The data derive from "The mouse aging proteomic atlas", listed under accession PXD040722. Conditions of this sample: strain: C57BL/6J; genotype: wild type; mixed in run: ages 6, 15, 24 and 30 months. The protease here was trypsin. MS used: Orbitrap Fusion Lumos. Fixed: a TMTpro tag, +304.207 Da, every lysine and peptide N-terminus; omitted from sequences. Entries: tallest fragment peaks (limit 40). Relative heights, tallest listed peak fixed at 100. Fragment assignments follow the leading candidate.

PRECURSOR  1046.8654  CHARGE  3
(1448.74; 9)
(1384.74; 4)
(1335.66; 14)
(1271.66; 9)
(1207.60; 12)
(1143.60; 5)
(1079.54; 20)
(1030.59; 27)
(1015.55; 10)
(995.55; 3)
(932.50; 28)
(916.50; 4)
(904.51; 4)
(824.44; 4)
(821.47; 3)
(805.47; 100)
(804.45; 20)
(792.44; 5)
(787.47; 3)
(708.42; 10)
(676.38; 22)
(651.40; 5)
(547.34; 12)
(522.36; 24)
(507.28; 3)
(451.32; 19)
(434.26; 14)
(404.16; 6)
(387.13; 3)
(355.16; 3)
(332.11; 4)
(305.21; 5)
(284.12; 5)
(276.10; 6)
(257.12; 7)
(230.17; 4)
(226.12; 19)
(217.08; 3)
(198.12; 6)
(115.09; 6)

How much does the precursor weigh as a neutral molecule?
3137.574 Da, which is the difference m/z − 1.00728 multiplied by 3.

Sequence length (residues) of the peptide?
It contains 22 residues.

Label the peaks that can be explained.
451.32 [y1], 522.36 [y2], 651.40 [y3], 708.42 [y4], 805.47 [y5], 1030.59 [y7], 434.26 [b1], 547.34 [b2], 676.38 [b3], 804.45 [b4], 932.50 [b5], 1079.54 [b6], 1207.60 [b7], 1335.66 [b8], 1448.74 [b9], 787.47 [y5-H2O], 916.50 [y6-NH3], 507.28 [y7-NH3++], 1015.55 [b6-CH4SO], 1143.60 [b7-CH4SO], 1271.66 [b8-CH4SO], 1384.74 [b9-CH4SO], 904.51 [a5], 198.12 [int(PQ-CO)], 217.08 [int(DT)], 226.12 [int(PQ)], 257.12 [int(QQ)], 276.10 [int(QM[Oxidation])], 284.12 [int(PGE)], 332.11 [int(DDT)], 355.16 [int(EPQ)], 404.16 [int(QQM[Oxidation])], 305.21 [intact tag]

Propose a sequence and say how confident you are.
ELEQQM[Oxidation]QQILDDTSEPQPGEAK, 99%

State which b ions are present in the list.
b1, b2, b3, b4, b5, b6, b7, b8 and b9.

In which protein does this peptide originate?
Carnitine O-palmitoyltransferase 1, liver isoform (Cpt1a, P97742), residues 358 to 379.

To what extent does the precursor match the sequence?
Taking 1046.8634 as the calculated m/z, the error equals +1.9 ppm.